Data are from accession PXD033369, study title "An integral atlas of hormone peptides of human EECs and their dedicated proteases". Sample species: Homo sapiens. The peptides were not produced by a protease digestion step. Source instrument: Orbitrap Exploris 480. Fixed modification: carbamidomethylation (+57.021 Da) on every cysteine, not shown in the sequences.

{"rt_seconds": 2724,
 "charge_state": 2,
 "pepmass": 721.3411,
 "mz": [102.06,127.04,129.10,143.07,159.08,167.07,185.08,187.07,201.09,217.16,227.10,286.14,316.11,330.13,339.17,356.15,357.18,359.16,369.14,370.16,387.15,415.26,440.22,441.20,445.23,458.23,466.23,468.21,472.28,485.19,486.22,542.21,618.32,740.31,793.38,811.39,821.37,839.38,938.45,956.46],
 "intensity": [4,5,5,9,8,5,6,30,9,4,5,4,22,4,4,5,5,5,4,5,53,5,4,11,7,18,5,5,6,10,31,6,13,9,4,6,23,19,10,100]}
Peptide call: GEEAVPEEEGPTVV
Confidence in the match: high
Lower-ranked matches: -
Molecular formula: C61H96N14O26
Taxon: Homo sapiens
Neutral mass: 1440.668 Da
Residues the ladder does not order: G1-E2, P6-E9, P11-T12
Ion assignments:
| m/z | ion |
|---|---|
| 956.46 | y9 |
| 387.15 | b4 |
| 486.22 | b5 |
| 187.07 | b2 |
| 316.11 | b3 |
| 458.23 | a5 |
| 485.19 | PEEE internal |
| 938.45 | y9-H2O |
| 201.09 | EA internal |
| 159.08 | a2 |
| 542.21 | PEEEG internal |
| 472.28 | y5 |
| 415.26 | y4 |
| 468.21 | b5-H2O |
| 356.15 | PEE internal |
| 227.10 | PE internal |
| 359.16 | a4 |
| 369.14 | b4-H2O |
| 217.16 | y2 |
| 330.13 | EEA internal |
| 102.06 | imm E |